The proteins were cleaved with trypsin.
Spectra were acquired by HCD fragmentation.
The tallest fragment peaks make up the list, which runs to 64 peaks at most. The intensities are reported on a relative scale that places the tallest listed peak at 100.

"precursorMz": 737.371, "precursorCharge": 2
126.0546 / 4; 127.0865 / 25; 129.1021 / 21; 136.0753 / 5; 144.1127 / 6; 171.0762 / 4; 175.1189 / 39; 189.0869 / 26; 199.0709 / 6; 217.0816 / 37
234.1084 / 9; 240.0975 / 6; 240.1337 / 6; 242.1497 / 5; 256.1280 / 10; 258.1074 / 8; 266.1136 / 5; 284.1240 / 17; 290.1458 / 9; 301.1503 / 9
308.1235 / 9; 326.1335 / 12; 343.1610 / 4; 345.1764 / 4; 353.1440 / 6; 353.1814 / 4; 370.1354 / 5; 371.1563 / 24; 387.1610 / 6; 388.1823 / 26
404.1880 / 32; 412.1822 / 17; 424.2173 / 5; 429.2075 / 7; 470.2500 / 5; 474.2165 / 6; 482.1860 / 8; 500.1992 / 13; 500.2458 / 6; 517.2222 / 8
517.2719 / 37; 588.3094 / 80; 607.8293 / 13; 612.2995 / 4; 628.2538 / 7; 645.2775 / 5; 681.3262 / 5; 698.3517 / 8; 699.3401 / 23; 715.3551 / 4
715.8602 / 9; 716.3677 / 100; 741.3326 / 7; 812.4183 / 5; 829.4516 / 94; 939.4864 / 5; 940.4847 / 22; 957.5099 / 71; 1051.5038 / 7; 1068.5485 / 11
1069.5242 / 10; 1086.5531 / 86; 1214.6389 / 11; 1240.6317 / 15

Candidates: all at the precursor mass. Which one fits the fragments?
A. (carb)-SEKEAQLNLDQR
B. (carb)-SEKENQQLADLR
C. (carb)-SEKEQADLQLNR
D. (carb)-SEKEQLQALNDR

It is D, (carb)-SEKEQLQALNDR. In terms of matched b and y ions, the counts are 7 for A, 7 for B, 9 for C and 14 for D.

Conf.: very strong, 99%
Assigned peaks: 175.1189 is y1 | 290.1458 is y2 | 404.1880 is y3 | 517.2719 is y4 | 588.3094 is y5 | 716.3677 is y6 | 829.4516 is y7 | 957.5099 is y8 | 1086.5531 is y9 | 1214.6389 is y10 | 607.8293 is y10++ | 388.1823 is b3 | 517.2222 is b4 | 645.2775 is b5 | 387.1610 is y3-NH3 | 500.2458 is y4-NH3 | 698.3517 is y6-H2O | 699.3401 is y6-NH3 | 812.4183 is y7-NH3 | 940.4847 is y8-NH3 | 470.2500 is y8-H2O++ | 1068.5485 is y9-H2O | 1069.5242 is y9-NH3 | 371.1563 is b3-NH3 | 500.1992 is b4-NH3 | 628.2538 is b5-NH3 | 240.0975 is EQ-H2O internal | 242.1497 is QL internal | 258.1074 is EQ internal | 343.1610 is LND internal